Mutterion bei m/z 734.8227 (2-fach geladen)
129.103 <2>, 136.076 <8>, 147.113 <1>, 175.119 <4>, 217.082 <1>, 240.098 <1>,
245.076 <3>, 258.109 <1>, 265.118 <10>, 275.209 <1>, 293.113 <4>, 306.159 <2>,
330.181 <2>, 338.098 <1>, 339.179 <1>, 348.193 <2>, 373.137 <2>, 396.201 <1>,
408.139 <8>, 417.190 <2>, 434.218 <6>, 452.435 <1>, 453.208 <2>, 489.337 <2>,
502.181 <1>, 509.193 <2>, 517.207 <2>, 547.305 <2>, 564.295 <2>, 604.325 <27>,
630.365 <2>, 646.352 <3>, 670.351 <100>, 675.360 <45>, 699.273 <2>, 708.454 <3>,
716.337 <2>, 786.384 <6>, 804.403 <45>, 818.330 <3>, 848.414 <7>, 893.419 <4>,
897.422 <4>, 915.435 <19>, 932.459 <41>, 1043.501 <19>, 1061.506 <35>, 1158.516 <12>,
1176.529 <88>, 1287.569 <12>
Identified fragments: 175.119 y1, 306.159 y2, 434.218 y3, 547.305 y4, 604.325 y5, 675.360 y6, 804.403 y7, 932.459 y8, 1061.506 y9, 1176.529 y10, 293.113 b2, 408.139 b3, 417.190 y3-17, 786.384 y7-18, 915.435 y8-17, 1043.501 y9-18, 1158.516 y10-18, 1287.569 y11-18, 265.118 a2, 217.082 int ED-28, 240.098 int EQ-18, 245.076 int ED, 258.109 int EQ, 373.137 int DEQ, 502.181 int EDEQ, 136.076 imm. Y
Leading candidate: YEDEQEAGIQMR (very strong)
Mods: none | Precursor mass error: +0.6 ppm | Intensity explained: 73% | Bond coverage: 10 of 11 | Protein match: Uncharacterized protein (PPAR00522_LOCUS15349, A0A7S0VA47) | Protein positions: 627-638 | Measured neutral mass: 1467.631 Da

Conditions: Organism(s): Polytomella sp. SAG 198.80. Experimental condition: strain: SAG 198.80; material: cells; medium: HBP medium with butyrate (1 gC/L); time: exponential growth phase. Proteolysis: trypsin. The peptides were measured on Q Exactive HF.